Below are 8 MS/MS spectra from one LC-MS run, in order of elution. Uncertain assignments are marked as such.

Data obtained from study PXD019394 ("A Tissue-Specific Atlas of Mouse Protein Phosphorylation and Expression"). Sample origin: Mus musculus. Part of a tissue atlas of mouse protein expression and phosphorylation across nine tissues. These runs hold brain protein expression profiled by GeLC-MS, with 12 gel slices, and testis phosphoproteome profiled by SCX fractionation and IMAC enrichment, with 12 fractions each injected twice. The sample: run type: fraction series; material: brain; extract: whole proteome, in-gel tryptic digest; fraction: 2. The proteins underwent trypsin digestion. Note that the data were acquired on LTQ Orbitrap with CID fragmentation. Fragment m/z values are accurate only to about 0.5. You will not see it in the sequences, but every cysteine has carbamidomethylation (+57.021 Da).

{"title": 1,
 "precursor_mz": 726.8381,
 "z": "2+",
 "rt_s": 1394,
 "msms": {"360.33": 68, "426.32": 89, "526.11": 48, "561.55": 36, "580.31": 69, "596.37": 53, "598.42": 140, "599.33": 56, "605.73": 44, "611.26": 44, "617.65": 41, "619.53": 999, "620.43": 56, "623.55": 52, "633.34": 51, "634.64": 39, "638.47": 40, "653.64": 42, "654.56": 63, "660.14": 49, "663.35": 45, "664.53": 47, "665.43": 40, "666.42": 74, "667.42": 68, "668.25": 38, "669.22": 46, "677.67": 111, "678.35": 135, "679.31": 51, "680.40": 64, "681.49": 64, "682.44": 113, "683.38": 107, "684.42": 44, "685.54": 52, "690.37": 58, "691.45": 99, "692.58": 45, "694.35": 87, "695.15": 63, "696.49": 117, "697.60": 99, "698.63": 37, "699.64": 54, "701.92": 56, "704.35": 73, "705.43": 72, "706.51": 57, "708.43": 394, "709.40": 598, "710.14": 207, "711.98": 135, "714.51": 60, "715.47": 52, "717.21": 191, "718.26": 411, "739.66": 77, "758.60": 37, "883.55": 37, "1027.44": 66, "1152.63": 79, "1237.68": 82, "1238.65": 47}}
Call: SQPGAEGSPESPPGR
Confidence: more likely than not, 80%
Measured neutral mass: 1451.662 Da
What each peak is:
* 426.32 = y4
* 883.55 = y9
* 1237.68 = y13
* 619.53 = y13^2+
* 714.51 = b8
* 1027.44 = b11
* 696.49 = b8-H2O
* 718.26 = prec-H2O^2+
* 1238.65 = y13 isotope

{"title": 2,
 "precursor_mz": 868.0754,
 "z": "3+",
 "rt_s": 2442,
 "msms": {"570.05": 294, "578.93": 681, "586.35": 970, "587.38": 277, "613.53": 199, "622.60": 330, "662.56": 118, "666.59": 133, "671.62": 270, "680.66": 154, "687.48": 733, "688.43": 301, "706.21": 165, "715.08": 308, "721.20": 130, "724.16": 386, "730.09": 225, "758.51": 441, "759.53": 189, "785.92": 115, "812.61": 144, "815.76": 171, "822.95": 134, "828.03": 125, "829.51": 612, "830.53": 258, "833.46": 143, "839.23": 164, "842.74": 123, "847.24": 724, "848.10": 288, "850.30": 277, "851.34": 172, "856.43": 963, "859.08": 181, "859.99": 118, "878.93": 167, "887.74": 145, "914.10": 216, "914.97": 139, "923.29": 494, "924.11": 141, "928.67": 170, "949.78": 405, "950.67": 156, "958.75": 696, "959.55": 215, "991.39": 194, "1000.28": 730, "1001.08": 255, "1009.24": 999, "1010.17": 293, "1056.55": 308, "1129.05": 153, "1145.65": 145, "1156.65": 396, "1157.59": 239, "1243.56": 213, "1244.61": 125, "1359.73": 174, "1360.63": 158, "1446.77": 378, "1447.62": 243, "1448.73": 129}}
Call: TSSVVEEHFQGSASPTEAATPAAGDR
Confidence: highly likely, 90%
Explained intensity: 61% | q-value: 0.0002 | Species: Mus musculus | Measured neutral mass: 2601.204 Da
What each peak is:
* 586.35 = y6
* 687.48 = y7
* 758.51 = y8
* 829.51 = y9
* 1156.65 = y12
* 578.93 = y12^2+
* 1243.56 = y13
* 622.60 = y13^2+
* 730.09 = y16^2+
* 1359.73 = b13
* 680.66 = b13^2+
* 1446.77 = b14
* 724.16 = b14^2+
* 822.95 = b16^2+
* 887.74 = b17^2+
* 923.29 = b18^2+
* 958.75 = b19^2+
* 1009.24 = b20^2+
* 613.53 = y13-H2O^2+
* 671.62 = b13-H2O^2+
* 715.08 = b14-H2O^2+
* 914.10 = b18-H2O^2+
* 1000.28 = b20-H2O^2+ or y20^2+
* 587.38 = y6 isotope
* 688.43 = y7 isotope
* 759.53 = y8 isotope
* 830.53 = y9 isotope
* 1157.59 = y12 isotope
* 1244.61 = y13 isotope
* 1360.63 = b13 isotope
* 1447.62 = b14 isotope

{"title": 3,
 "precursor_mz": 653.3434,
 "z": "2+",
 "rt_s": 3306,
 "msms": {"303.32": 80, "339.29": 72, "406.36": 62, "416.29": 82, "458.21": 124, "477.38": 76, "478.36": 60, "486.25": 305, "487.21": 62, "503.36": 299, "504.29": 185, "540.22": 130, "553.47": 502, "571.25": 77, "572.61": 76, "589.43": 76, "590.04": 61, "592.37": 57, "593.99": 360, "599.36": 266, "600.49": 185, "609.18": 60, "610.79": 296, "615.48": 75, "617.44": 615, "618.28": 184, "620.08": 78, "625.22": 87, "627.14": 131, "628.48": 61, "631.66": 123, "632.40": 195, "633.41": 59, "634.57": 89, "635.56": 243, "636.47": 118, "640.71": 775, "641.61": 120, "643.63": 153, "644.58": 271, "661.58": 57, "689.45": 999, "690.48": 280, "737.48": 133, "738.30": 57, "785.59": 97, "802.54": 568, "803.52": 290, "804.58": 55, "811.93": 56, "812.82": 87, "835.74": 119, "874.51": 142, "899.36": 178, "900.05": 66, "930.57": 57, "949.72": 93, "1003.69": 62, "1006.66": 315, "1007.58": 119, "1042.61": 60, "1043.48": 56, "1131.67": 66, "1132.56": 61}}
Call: EAVGFLGESLQR
Confidence: almost certain, 99%
Explained intensity: 56% | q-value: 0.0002 | Species: Mus musculus | Measured neutral mass: 1304.672 Da
What each peak is:
* 303.32 = y2
* 416.29 = y3
* 503.36 = y4
* 632.40 = y5
* 689.45 = y6
* 802.54 = y7
* 949.72 = y8
* 1006.66 = y9
* 553.47 = y10^2+
* 504.29 = b5
* 617.44 = b6
* 803.52 = b8
* 1003.69 = b10
* 1131.67 = b11
* 615.48 = y5-NH3
* 339.29 = b4-H2O
* 486.25 = b5-H2O
* 599.36 = b6-H2O
* 785.59 = y7-NH3 or b8-H2O
* 644.58 = prec-H2O^2+
* 487.21 = b5-H2O isotope
* 618.28 = b6 isotope
* 633.41 = y5 isotope
* 690.48 = y6 isotope
* 804.58 = b8 isotope
* 1007.58 = y9 isotope

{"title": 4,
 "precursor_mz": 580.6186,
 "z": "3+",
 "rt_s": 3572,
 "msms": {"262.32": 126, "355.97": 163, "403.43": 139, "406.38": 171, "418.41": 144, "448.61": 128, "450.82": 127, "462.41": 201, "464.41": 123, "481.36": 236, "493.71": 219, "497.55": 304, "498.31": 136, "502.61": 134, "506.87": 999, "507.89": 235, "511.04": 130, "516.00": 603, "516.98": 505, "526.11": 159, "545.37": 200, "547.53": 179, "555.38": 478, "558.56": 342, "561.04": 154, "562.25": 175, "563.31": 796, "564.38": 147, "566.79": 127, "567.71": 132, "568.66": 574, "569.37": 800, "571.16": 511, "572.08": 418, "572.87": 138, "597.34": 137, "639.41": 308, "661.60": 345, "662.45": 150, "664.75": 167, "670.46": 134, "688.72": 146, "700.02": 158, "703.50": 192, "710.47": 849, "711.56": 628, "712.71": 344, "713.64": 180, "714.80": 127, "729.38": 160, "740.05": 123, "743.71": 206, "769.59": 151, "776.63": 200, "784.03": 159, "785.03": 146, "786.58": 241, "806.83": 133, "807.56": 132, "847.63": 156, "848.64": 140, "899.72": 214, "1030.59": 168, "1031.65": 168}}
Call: EGITDTAQTIYETAAR
Confidence: highly likely, 95%
Explained intensity: 23% | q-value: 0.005 | Species: Mus musculus | Measured neutral mass: 1738.834 Da
What each peak is:
* 418.41 = y4
* 710.47 = y6
* 562.25 = y10^2+
* 670.46 = y12^2+
* 1030.59 = b10
* 516.00 = b10^2+
* 597.34 = b11^2+
* 506.87 = b10-H2O^2+
* 703.50 = b13-H2O^2+
* 661.60 = b12^2+ or y12-H2O^2+

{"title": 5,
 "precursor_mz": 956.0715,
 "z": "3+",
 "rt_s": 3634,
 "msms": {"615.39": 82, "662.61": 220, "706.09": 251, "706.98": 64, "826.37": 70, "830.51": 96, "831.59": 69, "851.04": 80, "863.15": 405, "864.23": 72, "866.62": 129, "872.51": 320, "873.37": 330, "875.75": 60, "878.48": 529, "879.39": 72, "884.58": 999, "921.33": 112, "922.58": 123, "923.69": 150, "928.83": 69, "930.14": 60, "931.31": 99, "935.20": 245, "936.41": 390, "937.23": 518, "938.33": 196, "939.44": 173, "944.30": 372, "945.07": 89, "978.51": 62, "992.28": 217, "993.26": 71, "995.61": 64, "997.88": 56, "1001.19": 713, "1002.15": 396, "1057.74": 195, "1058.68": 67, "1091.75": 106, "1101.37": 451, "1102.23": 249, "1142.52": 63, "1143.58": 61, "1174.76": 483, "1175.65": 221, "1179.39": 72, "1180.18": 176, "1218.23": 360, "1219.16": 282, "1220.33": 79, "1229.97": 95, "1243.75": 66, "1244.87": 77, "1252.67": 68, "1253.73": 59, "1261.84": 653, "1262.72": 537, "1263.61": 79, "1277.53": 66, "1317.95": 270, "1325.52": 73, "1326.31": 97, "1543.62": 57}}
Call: SEQSSM[+15.9949]SIEFGQESPEHSFAMDFSR
Confidence: almost certain, 99%
Explained intensity: 37% | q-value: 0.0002 | Species: Mus musculus | Measured neutral mass: 2865.193 Da
What each peak is:
* 873.37 = y7
* 662.61 = y11^2+
* 706.09 = y12^2+
* 863.15 = y15^2+
* 936.41 = y16^2+
* 1001.19 = y17^2+
* 1057.74 = y18^2+
* 1101.37 = y19^2+
* 1174.76 = y20^2+
* 1218.23 = y21^2+
* 1261.84 = y22^2+
* 1325.52 = y23^2+
* 1142.52 = b10
* 1543.62 = b14
* 1229.97 = b22^2+
* 1252.67 = y22-H2O^2+
* 978.51 = b9-NH3

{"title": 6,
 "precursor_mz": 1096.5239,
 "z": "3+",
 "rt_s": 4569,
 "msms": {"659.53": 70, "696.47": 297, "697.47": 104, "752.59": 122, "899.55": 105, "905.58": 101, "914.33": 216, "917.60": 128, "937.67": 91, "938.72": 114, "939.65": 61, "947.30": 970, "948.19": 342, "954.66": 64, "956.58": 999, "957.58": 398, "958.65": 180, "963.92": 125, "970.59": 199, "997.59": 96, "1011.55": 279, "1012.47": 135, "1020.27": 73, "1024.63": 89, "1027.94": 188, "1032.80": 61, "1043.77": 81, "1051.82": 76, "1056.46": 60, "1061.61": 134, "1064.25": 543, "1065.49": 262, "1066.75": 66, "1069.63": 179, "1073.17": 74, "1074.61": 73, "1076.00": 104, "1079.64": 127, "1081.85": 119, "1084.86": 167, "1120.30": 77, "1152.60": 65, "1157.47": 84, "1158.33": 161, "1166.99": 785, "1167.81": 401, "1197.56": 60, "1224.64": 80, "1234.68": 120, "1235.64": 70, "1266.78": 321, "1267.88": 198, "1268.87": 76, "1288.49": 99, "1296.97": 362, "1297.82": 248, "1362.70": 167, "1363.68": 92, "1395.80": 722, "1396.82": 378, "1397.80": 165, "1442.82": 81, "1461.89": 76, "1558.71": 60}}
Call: AIINTFVGHDVVEPGNYVQMFPYPCYTR
Confidence: highly likely, 90%
Explained intensity: 56% | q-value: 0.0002 | Species: Mus musculus | Measured neutral mass: 3286.550 Da
What each peak is:
* 696.47 = y5
* 956.58 = y7
* 1234.68 = y9
* 1362.70 = y10
* 1461.89 = y11
* 947.30 = y15^2+
* 1011.55 = y16^2+
* 997.59 = y25^3+
* 1073.17 = y27^3+
* 1266.78 = b12
* 1395.80 = b13
* 914.33 = b17^2+
* 963.92 = b18^2+
* 1027.94 = b19^2+
* 1166.99 = b21^2+
* 1296.97 = b23^2+
* 954.66 = b18-H2O^2+
* 697.47 = y5 isotope
* 957.58 = y7 isotope
* 1235.64 = y9 isotope
* 1267.88 = b12 isotope
* 1363.68 = y10 isotope
* 1396.82 = b13 isotope

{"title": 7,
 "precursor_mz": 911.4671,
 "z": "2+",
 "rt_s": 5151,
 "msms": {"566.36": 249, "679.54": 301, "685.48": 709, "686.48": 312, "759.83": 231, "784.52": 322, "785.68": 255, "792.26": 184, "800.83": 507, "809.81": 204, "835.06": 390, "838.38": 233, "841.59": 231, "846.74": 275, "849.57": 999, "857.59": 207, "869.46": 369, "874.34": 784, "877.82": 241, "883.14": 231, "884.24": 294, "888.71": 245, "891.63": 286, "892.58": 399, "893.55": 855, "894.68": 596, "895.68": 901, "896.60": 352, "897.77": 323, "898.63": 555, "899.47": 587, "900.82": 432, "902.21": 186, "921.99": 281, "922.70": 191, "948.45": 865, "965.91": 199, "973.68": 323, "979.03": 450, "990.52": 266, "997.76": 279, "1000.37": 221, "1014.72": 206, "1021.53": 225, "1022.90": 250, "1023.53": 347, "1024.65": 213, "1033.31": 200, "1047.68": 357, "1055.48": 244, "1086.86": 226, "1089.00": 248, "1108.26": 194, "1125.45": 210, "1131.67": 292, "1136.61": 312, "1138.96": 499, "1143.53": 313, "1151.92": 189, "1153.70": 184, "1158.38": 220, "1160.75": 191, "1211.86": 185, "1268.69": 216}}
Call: DDTSNELVVGIIDYIR
Confidence: highly likely, 90%
Explained intensity: 19% | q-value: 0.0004 | Species: Mus musculus | Measured neutral mass: 1820.920 Da
What each peak is:
* 566.36 = y4
* 679.54 = y5
* 792.26 = y6
* 849.57 = y7
* 948.45 = y8
* 1047.68 = y9
* 1160.75 = y10
* 874.34 = b8
* 1143.53 = b11

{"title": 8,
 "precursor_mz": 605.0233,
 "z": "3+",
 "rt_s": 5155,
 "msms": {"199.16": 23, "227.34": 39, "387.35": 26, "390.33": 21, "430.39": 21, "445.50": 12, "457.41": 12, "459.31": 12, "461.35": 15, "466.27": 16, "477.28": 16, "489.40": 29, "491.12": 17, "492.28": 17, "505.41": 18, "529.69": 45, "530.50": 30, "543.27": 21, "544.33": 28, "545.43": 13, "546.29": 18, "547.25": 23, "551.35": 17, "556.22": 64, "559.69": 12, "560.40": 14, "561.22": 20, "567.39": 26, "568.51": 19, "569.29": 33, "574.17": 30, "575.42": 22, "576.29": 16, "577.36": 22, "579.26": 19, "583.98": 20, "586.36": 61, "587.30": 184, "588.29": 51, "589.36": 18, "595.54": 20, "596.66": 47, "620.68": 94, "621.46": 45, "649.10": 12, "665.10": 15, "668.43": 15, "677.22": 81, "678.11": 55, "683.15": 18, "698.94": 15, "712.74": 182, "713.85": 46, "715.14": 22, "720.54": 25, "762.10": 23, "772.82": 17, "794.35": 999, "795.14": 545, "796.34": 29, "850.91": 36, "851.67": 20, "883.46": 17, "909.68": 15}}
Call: LLYALEIIEALGKPNR
Confidence: highly likely, 90%
Explained intensity: 41% | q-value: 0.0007 | Species: Mus musculus | Measured neutral mass: 1812.048 Da
What each peak is:
* 620.68 = y11^2+
* 677.22 = y12^2+
* 712.74 = y13^2+
* 794.35 = y14^2+
* 227.34 = b2
* 390.33 = b3
* 199.16 = a2